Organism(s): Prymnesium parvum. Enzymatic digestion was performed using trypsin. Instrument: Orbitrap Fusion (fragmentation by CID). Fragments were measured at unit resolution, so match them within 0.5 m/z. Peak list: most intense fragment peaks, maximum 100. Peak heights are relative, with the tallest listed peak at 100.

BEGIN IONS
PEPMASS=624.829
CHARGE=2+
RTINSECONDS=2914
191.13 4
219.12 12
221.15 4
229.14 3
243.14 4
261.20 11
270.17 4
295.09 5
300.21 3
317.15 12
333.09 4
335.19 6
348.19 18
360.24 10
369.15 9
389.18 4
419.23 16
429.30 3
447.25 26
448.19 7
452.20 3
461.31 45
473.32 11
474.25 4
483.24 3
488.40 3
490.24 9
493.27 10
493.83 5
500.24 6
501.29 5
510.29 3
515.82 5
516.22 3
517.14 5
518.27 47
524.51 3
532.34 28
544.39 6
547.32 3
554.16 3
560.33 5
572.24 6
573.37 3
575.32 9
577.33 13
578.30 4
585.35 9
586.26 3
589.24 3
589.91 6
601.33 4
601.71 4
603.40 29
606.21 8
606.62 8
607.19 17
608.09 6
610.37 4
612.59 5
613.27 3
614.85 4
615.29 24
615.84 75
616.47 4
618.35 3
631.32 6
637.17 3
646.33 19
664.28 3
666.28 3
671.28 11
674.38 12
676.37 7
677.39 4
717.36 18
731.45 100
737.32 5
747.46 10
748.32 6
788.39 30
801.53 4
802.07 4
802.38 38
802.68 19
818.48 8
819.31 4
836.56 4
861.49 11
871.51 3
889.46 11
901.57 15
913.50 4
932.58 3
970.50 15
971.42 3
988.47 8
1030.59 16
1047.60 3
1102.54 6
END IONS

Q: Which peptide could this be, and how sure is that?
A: FAEVAGAAATVNK (99%)

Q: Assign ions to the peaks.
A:
ion	m/z
a2+	191.13
b2+	219.12
y2-H2O+	243.14
y2+	261.20
b3+	348.19
y3+	360.24
a4+	419.23
b4-H2O+	429.30
b4+	447.25
b4+ M+1	448.19
y4+	461.31
a5+	490.24
b5-H2O+	500.24
b5+	518.27
y5+	532.34
a6+	547.32
b6+	575.32
y6-H2O+	585.35
y6+	603.40
p-H2O++	615.84
a7+	618.35
b7+	646.33
y7+	674.38
b8+	717.36
y8+	731.45
b9+	788.39
y9+	802.38
a10+	861.49
b10-H2O+	871.51
b10+	889.46
y10+	901.57
b11-H2O+	970.50
b11-H2O+ M+1	971.42
b11+	988.47
y11+	1030.59
b12+	1102.54

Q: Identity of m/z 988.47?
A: m/z 988.47 = b11+; the first 11 residues (FAEVAGAAATV), charge 1+.

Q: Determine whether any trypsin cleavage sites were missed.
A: No site was missed.

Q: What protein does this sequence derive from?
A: RRM domain-containing protein (AB1Y20_023566, A0AB34JER4), residues 416 to 428.